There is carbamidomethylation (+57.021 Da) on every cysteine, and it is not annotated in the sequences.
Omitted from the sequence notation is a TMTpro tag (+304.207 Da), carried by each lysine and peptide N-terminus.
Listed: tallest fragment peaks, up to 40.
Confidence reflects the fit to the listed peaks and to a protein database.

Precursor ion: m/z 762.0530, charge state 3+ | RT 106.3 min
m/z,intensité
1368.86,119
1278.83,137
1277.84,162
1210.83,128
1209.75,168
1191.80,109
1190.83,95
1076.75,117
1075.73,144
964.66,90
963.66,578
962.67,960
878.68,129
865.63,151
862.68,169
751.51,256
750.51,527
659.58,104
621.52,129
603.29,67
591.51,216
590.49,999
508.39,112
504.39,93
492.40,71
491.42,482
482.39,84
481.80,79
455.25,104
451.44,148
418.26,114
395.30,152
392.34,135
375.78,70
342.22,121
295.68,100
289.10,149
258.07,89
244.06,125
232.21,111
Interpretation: SVVCQESDLPDELLYGR
Confidence in the match: 0.99
Lower-ranked matches: -
PTMs: only the fixed ones
Formula: C92[13C]7H159N23[15N]2O34S
Theoretical neutral mass: 2283.1378 Da
Mass error: -0.3 ppm
Matched intensity: 74%
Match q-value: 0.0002
Protein: LanC-like protein 2 (LANCL2, Q9NS86)
Location: 184-200
Taxon: Homo sapiens
Measured neutral mass: 2283.137 Da
Order not fixed by the main ion series: C4-Q5, D11-E12, G16-R17
Assignments: 590.49: b3; 962.67: y8; 963.66: y8 isotope; 750.51: y6 or b4; 491.42: b2; 591.51: b3 isotope; 1209.75: b8; 1277.84: y11; 395.30: y3; 865.63: y7; 1075.73: y9; 1278.83: y11 isotope; 392.34: b1; 621.52: y5; 878.68: b5; 1210.83: b8 isotope; 1076.75: y9 isotope; 508.39: y4; 232.21: y2; 1190.83: y10; 504.39: b6²⁺; 481.80: y8²⁺; 492.40: b2 isotope

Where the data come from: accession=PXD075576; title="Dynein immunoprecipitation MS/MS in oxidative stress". The material is from Homo sapiens. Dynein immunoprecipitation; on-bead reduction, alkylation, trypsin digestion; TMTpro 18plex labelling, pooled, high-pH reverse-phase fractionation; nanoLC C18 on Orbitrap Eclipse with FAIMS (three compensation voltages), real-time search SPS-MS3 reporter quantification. Digestion was done with trypsin. The mass spectrometer used was Orbitrap Eclipse, with HCD as the fragmentation method. Expect fragment mass errors of up to 0.5 m/z.